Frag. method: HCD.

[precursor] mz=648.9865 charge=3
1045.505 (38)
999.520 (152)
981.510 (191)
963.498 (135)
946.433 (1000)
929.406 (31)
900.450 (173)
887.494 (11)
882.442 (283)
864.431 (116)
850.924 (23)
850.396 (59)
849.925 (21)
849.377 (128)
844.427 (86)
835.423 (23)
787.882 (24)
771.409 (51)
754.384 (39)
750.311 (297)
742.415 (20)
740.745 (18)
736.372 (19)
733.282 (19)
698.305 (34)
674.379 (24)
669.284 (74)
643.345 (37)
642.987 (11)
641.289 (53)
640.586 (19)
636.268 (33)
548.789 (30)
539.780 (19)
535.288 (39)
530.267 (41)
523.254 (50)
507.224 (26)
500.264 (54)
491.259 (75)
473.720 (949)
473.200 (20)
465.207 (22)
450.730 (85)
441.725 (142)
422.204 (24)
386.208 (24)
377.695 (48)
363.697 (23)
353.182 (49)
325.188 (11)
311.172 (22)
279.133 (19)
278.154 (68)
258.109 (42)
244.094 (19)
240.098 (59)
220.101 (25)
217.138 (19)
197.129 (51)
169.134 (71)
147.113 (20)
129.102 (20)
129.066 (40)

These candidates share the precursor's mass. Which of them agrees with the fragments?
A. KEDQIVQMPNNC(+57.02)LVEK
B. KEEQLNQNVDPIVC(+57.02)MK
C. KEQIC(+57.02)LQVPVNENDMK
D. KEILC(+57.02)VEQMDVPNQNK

KEQIC(+57.02)LQVPVNENDMK, option C. Looking at matched b and y ions, we get 2 for A, 4 for B, 15 for C and 3 for D.

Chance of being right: 0.90
Explained peaks: 147.113 y(1) | 278.154 y(2) | 507.224 y(4) | 636.268 y(5) | 750.311 y(6) | 849.377 y(7) | 946.433 y(8) | 473.720 y(8)^2 | 1045.505 y(9) | 523.254 y(9)^2 | 386.208 b(3) | 450.730 b(7)^2 | 999.520 b(8) | 500.264 b(8)^2 | 548.789 b(9)^2 | 129.102 y(1)-H2O | 733.282 y(6)-NH3 | 929.406 y(8)-NH3 | 465.207 y(8)-NH3^2 | 377.695 b(6)-H2O^2 | 882.442 b(7)-H2O | 441.725 b(7)-H2O^2 | 981.510 b(8)-H2O | 491.259 b(8)-H2O^2 | 642.987 parent-H2O^3 | 169.134 internal VP-CO | 197.129 internal VP | 240.098 internal EQ-H2O | 244.094 internal NE | 258.109 internal EQ | 311.172 internal PVN | 325.188 internal QVP | 669.284 internal PVNEND